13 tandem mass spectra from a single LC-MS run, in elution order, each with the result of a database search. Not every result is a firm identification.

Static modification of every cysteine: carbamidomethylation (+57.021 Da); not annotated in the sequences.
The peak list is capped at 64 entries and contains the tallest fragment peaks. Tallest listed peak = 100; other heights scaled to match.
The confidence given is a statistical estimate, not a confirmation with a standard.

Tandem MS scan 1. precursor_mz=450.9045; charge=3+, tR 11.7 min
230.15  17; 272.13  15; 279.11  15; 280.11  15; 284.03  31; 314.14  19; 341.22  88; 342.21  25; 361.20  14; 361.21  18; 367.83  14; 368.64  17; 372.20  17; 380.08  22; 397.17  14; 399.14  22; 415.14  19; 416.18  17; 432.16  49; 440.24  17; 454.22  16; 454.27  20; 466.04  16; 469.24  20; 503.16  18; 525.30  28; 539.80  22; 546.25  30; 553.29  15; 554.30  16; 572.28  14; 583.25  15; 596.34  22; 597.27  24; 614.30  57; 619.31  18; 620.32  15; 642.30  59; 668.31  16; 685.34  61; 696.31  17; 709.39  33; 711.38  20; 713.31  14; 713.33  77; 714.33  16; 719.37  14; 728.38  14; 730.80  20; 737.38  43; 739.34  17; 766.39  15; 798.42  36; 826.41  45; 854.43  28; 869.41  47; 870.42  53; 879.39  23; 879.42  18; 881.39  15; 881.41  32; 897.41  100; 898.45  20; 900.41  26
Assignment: LCDRPLAPSPPK
Assignment confidence: good
Mods: only the fixed ones
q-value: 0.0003
Order not fixed by the main ion series: C2-P5, P8-S9, P10-K12
Interpreted peaks:
* 341.22 = y3
* 525.30 = y5
* 596.34 = y6
* 619.31 = y11++
* 642.30 = b5
* 826.41 = b7
* 737.38 = b6-H2O
* 798.42 = a7

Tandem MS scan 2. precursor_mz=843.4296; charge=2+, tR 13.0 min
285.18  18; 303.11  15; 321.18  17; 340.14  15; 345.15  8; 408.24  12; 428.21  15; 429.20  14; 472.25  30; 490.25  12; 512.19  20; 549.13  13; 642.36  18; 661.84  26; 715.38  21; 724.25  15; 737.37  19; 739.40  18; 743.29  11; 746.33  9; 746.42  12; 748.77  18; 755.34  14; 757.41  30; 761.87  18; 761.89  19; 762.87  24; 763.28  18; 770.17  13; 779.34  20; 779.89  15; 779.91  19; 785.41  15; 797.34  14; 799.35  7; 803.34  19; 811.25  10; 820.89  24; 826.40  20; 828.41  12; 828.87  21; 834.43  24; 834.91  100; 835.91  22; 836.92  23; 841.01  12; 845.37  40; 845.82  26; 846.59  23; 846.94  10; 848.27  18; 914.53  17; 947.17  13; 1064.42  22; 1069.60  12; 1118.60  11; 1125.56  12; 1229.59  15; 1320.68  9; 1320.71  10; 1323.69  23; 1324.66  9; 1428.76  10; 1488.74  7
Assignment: QEVMEGVRPVAQAGSK
Assignment confidence: good
Mods: none
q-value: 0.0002
Order not fixed by the main ion series: Q1-E2, V3-E5, G6-R8, P9-V10, A13-K16
Interpreted peaks:
* 490.25 = y5
* 757.41 = y8
* 1069.60 = y11
* 1428.76 = y14
* 1125.56 = b10
* 1324.66 = b12
* 472.25 = y5-H2O
* 642.36 = y7-H2O
* 739.40 = y8-H2O
* 340.14 = b3-NH3
* 834.43 = precursor-H2O++
* 834.91 = precursor-NH3++

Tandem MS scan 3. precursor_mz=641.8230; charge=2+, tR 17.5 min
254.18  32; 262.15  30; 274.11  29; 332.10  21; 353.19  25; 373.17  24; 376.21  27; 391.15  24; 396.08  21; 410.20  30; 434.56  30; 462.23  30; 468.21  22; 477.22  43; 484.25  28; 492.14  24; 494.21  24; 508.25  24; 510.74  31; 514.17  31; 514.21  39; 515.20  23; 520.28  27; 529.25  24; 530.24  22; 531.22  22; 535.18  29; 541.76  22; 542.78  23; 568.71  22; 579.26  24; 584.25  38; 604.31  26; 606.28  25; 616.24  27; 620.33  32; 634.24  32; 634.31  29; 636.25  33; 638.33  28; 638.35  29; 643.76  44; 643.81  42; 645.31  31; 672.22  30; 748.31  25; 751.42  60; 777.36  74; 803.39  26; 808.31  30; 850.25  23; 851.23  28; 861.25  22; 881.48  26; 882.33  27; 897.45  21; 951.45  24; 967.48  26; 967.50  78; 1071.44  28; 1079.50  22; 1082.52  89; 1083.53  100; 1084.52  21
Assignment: SIDSEIEAYKK
Assignment confidence: good
Mods: none
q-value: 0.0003
Order not fixed by the main ion series: S1-I2, S4-E5, E7-K11
Interpreted peaks:
* 638.35 = y5
* 751.42 = y6
* 376.21 = y6++
* 967.50 = y8
* 484.25 = y8++
* 1082.52 = y9
* 541.76 = y9++
* 645.31 = b6
* 620.33 = y5-H2O
* 514.21 = b5-H2O
* 1083.53 = y9 M+1

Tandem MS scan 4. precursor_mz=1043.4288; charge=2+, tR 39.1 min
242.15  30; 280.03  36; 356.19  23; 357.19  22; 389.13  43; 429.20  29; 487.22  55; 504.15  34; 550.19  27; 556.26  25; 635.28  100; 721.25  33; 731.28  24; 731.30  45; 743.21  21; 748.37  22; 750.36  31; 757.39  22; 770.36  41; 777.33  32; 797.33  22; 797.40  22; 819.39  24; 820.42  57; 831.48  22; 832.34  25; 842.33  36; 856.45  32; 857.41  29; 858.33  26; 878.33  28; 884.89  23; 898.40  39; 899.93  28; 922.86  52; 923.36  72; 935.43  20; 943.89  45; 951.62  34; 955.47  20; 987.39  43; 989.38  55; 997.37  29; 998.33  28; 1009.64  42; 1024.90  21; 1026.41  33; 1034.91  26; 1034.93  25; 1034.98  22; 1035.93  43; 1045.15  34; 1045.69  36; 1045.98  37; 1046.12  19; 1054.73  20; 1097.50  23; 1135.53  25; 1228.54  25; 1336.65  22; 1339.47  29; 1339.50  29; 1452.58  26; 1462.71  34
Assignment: LQNMDEEEYDALTEEEK
Assignment confidence: good
Mods: none
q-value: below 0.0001
Order not fixed by the main ion series: L1-Q2, D5-E6, Y9-A11, T13-K17
Interpreted peaks:
* 635.28 = y5
* 748.37 = y6
* 1097.50 = y9
* 922.86 = y15++
* 242.15 = b2
* 356.19 = b3
* 487.22 = b4
* 731.30 = b6
* 989.38 = b8
* 842.33 = b7-H2O
* 1034.93 = precursor-NH3++
* 923.36 = y15++ M+1

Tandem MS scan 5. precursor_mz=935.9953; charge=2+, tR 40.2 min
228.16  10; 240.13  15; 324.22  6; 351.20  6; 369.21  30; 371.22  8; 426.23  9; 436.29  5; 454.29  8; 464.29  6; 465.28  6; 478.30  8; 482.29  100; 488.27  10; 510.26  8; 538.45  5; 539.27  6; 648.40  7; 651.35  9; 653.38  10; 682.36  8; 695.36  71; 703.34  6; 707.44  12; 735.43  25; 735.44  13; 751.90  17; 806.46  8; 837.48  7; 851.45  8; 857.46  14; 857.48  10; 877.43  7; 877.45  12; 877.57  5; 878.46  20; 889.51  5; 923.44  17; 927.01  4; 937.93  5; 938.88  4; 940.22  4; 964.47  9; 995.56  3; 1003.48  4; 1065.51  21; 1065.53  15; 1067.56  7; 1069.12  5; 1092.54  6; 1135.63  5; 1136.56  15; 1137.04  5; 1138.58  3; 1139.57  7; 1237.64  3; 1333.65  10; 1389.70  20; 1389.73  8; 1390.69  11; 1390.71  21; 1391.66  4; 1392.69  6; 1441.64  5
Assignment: SAPILPGVATSPELPEHR
Assignment confidence: good
Mods: none
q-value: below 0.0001
Order not fixed by the main ion series: S1-I4, P6-V8, A9-T10, P12-E13, L14-R18
Interpreted peaks:
* 651.35 = y5
* 877.45 = y7
* 964.47 = y8
* 1136.56 = y10
* 1389.70 = y13
* 695.36 = y13++
* 751.90 = y14++
* 369.21 = b4
* 482.29 = b5
* 735.44 = b8
* 351.20 = b4-H2O
* 464.29 = b5-H2O
* 889.51 = b10-H2O
* 707.44 = a8
* 324.22 = PIL internal
* 426.23 = PGVAT internal
* 478.30 = PILPG internal
* 703.34 = PELPEH internal
* 1390.71 = y13 M+1

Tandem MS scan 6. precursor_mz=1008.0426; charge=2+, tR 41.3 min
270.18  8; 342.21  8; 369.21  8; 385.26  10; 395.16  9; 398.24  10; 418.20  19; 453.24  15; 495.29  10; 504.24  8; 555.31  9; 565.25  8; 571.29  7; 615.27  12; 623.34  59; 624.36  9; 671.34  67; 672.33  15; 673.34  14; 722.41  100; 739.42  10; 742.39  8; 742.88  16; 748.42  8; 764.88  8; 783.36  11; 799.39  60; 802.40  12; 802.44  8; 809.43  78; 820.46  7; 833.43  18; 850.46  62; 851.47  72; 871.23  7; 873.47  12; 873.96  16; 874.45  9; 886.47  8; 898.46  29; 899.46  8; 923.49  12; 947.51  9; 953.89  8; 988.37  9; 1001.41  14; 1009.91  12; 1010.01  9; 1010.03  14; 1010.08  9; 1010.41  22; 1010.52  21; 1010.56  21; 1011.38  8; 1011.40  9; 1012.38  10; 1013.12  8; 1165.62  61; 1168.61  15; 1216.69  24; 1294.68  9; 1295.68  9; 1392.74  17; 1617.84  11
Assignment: GLVQPGAVQPGLVQPGVDQR
Assignment confidence: firm
Mods: none
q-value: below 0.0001
Order not fixed by the main ion series: G1-V3, G6-A7, G11-L12, P15-V17, D18-R20
Interpreted peaks:
* 418.20 = y3
* 671.34 = y6
* 799.39 = y7
* 898.46 = y8
* 1165.62 = y11
* 1392.74 = y13
* 1617.84 = y16
* 809.43 = y16++
* 873.47 = y17++
* 270.18 = b3
* 398.24 = b4
* 495.29 = b5
* 623.34 = b7
* 722.41 = b8
* 850.46 = b9
* 947.51 = b10
* 1216.69 = b13
* 833.43 = b9-NH3
* 453.24 = PGAVQ internal

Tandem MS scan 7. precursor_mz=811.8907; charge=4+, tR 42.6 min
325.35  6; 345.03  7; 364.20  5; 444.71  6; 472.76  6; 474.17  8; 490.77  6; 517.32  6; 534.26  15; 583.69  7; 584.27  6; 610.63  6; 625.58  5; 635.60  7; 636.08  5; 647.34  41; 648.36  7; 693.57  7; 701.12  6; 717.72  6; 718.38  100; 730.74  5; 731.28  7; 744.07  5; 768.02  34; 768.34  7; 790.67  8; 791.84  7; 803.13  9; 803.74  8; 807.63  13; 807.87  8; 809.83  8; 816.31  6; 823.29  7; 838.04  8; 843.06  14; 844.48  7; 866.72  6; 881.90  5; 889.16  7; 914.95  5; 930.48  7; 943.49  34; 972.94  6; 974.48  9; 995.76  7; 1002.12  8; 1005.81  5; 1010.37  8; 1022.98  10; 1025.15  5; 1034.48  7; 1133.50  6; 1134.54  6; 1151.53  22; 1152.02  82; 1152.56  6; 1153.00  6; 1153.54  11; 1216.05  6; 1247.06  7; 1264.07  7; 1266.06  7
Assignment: HGEPLLAPQPCTDPDHWSPEHLQSPTGLK
Assignment confidence: good
Mods: only the fixed ones
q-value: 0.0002
Order not fixed by the main ion series: H1-E3, P4-L5, P8-Q9, P10-C11, T12-D13, P14-E20, H21-G27, L28-K29
Interpreted peaks:
* 490.77 = y9++
* 914.95 = y16++
* 1022.98 = y18++
* 1151.53 = y20++
* 768.02 = y20+++
* 1264.07 = y22++
* 843.06 = y22+++
* 866.72 = y23+++
* 974.48 = y26+++
* 534.26 = b5
* 647.34 = b6
* 718.38 = b7
* 943.49 = b9
* 995.76 = b27+++
* 807.63 = precursor-NH3++++

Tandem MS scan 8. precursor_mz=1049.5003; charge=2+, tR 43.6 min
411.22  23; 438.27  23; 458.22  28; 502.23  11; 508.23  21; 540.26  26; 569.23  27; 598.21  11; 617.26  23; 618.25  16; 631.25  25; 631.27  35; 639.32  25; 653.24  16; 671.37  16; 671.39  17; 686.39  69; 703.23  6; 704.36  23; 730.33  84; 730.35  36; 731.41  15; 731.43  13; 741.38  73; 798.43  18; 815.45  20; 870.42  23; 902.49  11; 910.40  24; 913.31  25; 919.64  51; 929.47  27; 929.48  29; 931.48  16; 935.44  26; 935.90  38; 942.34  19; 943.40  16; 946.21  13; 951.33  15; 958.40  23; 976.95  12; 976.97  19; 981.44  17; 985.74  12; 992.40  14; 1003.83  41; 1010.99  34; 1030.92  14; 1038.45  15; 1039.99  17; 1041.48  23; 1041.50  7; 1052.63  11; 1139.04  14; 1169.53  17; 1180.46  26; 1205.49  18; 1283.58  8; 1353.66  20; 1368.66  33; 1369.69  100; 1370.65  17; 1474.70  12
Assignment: VEEVCLPDNINEGQVQVR
Assignment confidence: good
Mods: only the fixed ones
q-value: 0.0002
Order not fixed by the main ion series: V1-C5, P7-I10, G13-R18
Interpreted peaks:
* 686.39 = y6
* 815.45 = y7
* 929.48 = y8
* 1368.66 = y12
* 741.38 = y13++
* 617.26 = b5
* 730.35 = b6
* 1169.53 = b10
* 1283.58 = b11
* 1038.45 = b9-H2O

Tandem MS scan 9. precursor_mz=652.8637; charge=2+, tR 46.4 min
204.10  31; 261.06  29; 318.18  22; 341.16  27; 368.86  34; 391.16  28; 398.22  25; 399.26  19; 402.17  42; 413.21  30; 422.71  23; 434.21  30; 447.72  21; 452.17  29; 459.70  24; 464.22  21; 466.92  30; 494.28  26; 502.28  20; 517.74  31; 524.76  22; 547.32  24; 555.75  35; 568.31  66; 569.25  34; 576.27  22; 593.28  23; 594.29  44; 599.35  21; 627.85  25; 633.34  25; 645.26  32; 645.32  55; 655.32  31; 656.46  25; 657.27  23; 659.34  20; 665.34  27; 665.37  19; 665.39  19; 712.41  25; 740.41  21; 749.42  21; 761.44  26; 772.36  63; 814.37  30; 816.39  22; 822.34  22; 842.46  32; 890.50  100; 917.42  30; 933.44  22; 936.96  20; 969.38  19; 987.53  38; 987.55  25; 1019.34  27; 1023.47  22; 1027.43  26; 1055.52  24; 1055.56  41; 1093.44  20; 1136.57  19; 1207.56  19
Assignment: GLFPEITRPFK
Assignment confidence: tentative
Interpreted peaks:
* 890.50 = y7
* 987.55 = y8
* 494.28 = y8++
* 318.18 = b3

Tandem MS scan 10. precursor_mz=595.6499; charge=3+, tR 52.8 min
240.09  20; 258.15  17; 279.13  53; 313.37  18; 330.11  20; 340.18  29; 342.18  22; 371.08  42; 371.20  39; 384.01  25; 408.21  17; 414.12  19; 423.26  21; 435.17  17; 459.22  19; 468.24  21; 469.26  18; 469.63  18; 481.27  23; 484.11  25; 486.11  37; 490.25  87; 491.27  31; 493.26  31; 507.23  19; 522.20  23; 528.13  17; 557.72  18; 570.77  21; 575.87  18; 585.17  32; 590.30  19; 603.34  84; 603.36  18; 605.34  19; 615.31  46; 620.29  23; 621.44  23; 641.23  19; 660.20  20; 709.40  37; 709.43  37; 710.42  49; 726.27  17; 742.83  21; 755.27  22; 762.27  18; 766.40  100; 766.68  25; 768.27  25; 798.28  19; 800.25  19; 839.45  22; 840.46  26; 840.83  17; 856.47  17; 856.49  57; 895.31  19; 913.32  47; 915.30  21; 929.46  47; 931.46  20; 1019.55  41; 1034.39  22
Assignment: KLPIEQFYYLTQNK
Assignment confidence: good
Mods: none
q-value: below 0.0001
Order not fixed by the main ion series: K1-Q6, T11-K14
Interpreted peaks:
* 490.25 = y4
* 603.34 = y5
* 766.40 = y6
* 929.46 = y7
* 709.43 = b6
* 856.49 = b7
* 1019.55 = b8
* 371.20 = y3-H2O
* 839.45 = b7-NH3
* 468.24 = PIEQ internal
* 615.31 = PIEQF internal

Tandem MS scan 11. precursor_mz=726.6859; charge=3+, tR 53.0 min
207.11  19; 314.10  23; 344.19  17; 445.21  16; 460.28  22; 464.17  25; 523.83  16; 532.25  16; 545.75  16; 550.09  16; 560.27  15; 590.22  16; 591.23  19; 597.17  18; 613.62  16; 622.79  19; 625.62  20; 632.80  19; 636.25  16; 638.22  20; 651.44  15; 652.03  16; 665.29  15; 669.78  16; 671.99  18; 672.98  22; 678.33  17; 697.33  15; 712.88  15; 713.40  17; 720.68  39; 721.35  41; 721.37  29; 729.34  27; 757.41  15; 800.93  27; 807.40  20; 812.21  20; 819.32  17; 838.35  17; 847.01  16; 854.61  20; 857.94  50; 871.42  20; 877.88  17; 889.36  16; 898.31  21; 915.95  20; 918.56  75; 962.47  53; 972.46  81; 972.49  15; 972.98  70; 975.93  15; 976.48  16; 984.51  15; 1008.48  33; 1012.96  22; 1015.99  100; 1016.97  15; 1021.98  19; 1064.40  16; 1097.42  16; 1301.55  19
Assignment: FSNDDSSTYDKPITFLSLK
Assignment confidence: good
Mods: none
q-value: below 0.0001
Order not fixed by the main ion series: N3-D4, D5-S7, T8-D10, P12-K19
Interpreted peaks:
* 918.56 = y8
* 523.83 = y9++
* 713.40 = y12++
* 857.94 = y15++
* 972.49 = y17++
* 1015.99 = y18++
* 464.17 = b4
* 720.68 = precursor-H2O+++

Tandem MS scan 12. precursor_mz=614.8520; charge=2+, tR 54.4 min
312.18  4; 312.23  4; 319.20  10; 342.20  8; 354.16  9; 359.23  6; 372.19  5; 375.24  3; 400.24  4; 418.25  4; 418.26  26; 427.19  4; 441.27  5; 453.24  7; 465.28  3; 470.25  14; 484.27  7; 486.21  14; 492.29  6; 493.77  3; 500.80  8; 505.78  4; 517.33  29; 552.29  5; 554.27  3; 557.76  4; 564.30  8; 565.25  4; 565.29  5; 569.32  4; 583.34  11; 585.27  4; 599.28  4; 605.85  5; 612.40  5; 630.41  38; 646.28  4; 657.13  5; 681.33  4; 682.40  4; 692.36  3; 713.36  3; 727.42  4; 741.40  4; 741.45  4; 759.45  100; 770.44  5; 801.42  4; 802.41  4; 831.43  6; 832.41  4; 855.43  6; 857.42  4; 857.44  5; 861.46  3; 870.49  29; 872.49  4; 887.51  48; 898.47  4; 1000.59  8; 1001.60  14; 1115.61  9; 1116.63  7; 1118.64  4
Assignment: LDLQELVVATK
Assignment confidence: firm
Mods: none
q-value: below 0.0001
Order not fixed by the main ion series: A9-K11
Interpreted peaks:
* 319.20 = y3
* 418.26 = y4
* 517.33 = y5
* 630.41 = y6
* 759.45 = y7
* 887.51 = y8
* 1000.59 = y9
* 500.80 = y9++
* 1115.61 = y10
* 342.20 = b3
* 470.25 = b4
* 400.24 = y4-H2O
* 612.40 = y6-H2O
* 741.45 = y7-H2O
* 870.49 = y8-NH3
* 492.29 = y9-NH3++
* 453.24 = b4-NH3
* 605.85 = precursor-H2O++
* 484.27 = LQEL internal
* 486.21 = DLQE internal

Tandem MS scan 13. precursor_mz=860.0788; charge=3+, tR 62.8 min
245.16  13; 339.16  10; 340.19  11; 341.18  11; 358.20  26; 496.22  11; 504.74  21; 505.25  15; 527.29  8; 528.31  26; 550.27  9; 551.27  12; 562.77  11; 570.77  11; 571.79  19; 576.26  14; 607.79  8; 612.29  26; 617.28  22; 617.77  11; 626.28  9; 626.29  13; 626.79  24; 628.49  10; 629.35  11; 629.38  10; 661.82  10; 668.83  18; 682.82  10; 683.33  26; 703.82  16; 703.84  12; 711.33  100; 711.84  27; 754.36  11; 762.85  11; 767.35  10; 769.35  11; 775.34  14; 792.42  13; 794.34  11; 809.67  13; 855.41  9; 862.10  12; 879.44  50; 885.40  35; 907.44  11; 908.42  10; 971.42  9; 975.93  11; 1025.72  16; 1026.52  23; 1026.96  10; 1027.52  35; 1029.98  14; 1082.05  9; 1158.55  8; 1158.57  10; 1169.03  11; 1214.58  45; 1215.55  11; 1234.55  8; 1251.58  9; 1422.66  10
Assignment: TPGTWNHITDQIGMFSYTGLNPK
Assignment confidence: good
Mods: none
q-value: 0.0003
Order not fixed by the main ion series: T1-H7, D10-Q11, G19-L20, N21-K23
Interpreted peaks:
* 358.20 = y3
* 528.31 = y5
* 629.35 = y6
* 792.42 = y7
* 879.44 = y8
* 1026.52 = y9
* 1214.58 = y11
* 607.79 = y11++
* 794.34 = b7
* 907.44 = b8
* 504.74 = b9++
* 1251.58 = b11
* 626.29 = b11++
* 682.82 = b12++
* 711.33 = b13++
* 340.19 = y3-H2O
* 341.18 = y3-NH3
* 505.25 = y9-NH3++
* 570.77 = y10-NH3++
* 339.16 = b4-H2O
* 1234.55 = b11-NH3
* 617.28 = b11-H2O++
* 617.77 = b11-NH3++
* 885.40 = b16-NH3++

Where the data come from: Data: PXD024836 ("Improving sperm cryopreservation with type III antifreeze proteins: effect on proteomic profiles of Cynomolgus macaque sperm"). Recorded for this sample: organism: Macaca fascicularis; material: sperm. Digestion was done with trypsin. The instrument used was timsTOF Pro.